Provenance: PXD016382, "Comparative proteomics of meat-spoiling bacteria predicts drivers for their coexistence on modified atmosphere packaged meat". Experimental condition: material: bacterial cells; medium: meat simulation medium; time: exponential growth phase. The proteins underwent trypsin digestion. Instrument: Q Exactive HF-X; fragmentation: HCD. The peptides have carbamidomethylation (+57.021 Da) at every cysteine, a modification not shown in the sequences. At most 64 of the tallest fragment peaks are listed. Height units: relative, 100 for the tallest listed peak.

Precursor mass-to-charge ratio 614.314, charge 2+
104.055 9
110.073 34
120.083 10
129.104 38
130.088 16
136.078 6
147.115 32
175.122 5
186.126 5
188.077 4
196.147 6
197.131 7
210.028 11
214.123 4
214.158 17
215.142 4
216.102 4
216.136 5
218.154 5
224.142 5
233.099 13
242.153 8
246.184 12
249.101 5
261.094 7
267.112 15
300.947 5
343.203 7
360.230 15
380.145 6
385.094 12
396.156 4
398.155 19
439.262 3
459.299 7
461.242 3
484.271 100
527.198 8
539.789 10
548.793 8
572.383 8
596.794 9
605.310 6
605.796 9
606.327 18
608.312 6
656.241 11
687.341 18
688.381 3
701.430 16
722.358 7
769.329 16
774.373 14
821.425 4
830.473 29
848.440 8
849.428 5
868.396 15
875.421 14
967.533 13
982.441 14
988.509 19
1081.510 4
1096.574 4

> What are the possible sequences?
1. MEHEELVNVK: 0.99

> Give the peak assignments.
104.055 Imm-M, 110.073 Imm-H, 129.104 y1-H2O+, 130.088 y1-NH3+, 147.115 y1+, 186.126 int VN-CO, 214.123 int VN, 233.099 a2+, 246.184 y2+, 249.101 int EH-H2O, 261.094 b2+, 267.112 int EH, 343.203 y3-NH3+, 360.230 y3+, 380.145 b3-H2O+, 396.156 int EHE, 398.155 b3+, 459.299 y4+, 484.271 y8++, 527.198 b4+, 539.789 y9-H2O++, 548.793 y9++, 572.383 y5+, 605.310 p-H2O++, 605.796 p-NH3++, 656.241 b5+, 701.430 y6+, 769.329 b6+, 830.473 y7+, 868.396 b7+, 967.533 y8+, 982.441 b8+, 1081.510 b9+, 1096.574 y9+

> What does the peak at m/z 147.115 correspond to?
Identity of m/z 147.115: y1+ - the last residue (K), charge 1+.

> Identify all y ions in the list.
y1, y2, y3, y4, y5, y6, y7, y8 and y9.

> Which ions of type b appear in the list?
b2, b3, b4, b5, b6, b7, b8 and b9.

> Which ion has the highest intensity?
m/z 484.271 is y8++: the last 8 residues (HEELVNVK), charge 2+.